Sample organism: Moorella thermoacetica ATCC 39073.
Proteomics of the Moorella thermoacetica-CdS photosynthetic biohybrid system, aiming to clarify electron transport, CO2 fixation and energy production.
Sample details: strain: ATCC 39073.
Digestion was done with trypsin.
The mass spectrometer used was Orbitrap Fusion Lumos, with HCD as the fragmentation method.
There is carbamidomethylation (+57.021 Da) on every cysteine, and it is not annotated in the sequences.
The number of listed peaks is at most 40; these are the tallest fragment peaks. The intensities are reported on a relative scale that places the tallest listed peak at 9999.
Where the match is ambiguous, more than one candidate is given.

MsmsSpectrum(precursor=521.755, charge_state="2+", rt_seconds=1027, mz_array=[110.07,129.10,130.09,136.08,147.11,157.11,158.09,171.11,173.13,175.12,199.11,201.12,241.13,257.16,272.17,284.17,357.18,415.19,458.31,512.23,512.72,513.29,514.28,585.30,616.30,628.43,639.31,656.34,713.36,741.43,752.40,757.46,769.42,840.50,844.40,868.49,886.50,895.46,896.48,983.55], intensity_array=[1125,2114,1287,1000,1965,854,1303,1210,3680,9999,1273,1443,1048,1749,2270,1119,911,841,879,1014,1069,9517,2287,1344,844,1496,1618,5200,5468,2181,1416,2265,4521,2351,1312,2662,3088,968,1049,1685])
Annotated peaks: y1 +R (175.12); y2 +P (272.17); y5 +SQE (616.30); y6 +P (713.36); y6++ (357.18); y7 +M (844.40); b2 +TP (199.11); y1-H2O (157.11); y1-NH3 (158.09); a2 (171.11)
Sequence: TPMPSQEPR (confidence 98%)
PTMs: none
Molecular formula: C43H71N13O15S
Monoisotopic mass: 1041.4913 Da
Matched intensity: 28%
Precursor neutral mass: 1041.495 Da
Order not fixed by the main ion series: T1-P2, S5-E7
Looks chimeric with: REEAVAIVR (2+), giving b3 (415.19); b5 (585.30); b6 (656.34); y7 (757.46); b7 (769.42); b8 (868.49); y8 (886.50)